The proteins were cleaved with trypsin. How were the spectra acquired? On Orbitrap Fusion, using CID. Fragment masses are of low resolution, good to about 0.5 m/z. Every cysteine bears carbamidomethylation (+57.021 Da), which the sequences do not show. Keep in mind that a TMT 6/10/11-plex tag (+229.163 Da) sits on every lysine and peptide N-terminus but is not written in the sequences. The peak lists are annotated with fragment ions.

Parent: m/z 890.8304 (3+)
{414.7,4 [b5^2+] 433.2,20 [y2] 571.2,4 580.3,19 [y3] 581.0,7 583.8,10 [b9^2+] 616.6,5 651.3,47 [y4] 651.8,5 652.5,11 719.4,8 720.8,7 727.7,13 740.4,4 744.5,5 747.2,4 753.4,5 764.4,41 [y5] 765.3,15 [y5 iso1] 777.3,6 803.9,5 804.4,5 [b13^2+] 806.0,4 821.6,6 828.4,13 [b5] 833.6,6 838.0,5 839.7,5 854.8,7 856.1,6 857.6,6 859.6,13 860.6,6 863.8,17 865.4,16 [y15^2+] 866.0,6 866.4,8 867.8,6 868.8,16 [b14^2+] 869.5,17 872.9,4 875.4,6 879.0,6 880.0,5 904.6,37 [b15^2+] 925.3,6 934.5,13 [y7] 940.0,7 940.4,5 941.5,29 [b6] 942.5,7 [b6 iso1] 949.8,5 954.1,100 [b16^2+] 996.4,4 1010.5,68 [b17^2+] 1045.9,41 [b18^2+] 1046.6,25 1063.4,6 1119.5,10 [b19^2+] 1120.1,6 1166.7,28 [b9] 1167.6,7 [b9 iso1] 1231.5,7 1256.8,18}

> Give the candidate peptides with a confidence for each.
RQANELPGAPSQEEAVIAFGK - very high

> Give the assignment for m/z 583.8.
The peak at m/z 583.8 comes from b9^2+, that is, the first 9 residues (RQANELPGA), charge 2+.

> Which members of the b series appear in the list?
b5, b6, b9, b13, b14, b15, b16, b17, b18 and b19.